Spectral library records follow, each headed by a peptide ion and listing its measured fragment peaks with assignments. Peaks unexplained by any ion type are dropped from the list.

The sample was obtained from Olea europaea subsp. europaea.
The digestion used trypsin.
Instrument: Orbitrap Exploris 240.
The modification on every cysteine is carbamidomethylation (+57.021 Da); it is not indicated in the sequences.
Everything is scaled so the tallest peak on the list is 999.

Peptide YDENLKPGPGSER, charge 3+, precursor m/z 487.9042
136.076, 999 immonium Y | 175.118, 192 y1 | 212.104, 45 int(GPG) | 251.102, 133 a2 | 273.138, 59 y5++ |
279.098, 95 b2 | 350.174, 78 y7++ | 359.119, 162 int(DEN) | 414.222, 85 y8++ | 602.289, 113 y6 |
649.822, 54 y12++ | 699.341, 922 y7 | 827.442, 94 y8
Confidence: confident, 99%

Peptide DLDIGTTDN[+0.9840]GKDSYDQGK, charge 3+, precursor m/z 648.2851
129.103, 126 y1-H2O | 130.086, 65 y1-NH3 | 136.076, 85 immonium Y | 147.113, 60 y1 | 186.123, 44 y2-H2O |
201.123, 999 a2 | 204.134, 192 y2 | 229.119, 236 b2 | 315.167, 87 y3-NH3 | 332.194, 100 y3 |
344.146, 255 b3 | 447.220, 45 y4 | 664.787, 52 y12++ | 697.322, 69 y6 | 743.817, 206 y14++ |
800.355, 51 y15++ | 812.343, 79 y7 | 1328.558, 56 y12
Confidence: fairly confident, 95%